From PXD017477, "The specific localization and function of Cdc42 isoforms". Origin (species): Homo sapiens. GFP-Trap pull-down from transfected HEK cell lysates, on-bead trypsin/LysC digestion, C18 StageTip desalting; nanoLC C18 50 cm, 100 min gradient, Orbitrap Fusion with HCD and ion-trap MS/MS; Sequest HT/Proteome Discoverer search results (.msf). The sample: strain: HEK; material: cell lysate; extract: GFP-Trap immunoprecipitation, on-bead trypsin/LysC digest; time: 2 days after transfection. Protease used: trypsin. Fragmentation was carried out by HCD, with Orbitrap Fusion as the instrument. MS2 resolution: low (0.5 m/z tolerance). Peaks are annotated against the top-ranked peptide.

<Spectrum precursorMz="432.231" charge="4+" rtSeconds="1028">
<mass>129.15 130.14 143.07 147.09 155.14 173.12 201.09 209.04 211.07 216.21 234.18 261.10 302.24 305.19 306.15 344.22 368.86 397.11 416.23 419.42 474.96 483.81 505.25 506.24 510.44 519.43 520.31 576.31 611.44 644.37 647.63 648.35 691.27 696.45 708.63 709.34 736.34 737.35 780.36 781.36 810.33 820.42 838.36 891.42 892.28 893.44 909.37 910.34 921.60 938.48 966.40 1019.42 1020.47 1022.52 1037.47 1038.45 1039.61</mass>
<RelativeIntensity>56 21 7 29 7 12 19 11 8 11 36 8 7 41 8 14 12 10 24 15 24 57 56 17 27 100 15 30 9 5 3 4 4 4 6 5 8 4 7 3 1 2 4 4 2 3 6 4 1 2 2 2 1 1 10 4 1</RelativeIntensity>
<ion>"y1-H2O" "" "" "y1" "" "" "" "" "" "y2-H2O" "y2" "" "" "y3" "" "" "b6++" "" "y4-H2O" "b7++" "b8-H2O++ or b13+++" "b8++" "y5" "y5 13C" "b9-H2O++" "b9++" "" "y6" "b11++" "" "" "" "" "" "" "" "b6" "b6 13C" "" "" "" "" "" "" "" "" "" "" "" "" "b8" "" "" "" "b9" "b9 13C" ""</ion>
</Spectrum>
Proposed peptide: KELEVHTEALAAEASK 99%
Molecular formula: C74H124N20O27 | Monoisotopic mass: 1724.8945 Da | Protein match: Serine/threonine-protein kinase MRCK alpha (CDC42BPA, Q5VT25) | Location: 629-644 | Neutral mass: 1724.895 Da | Order taken from the database: K1-H6, A12-E13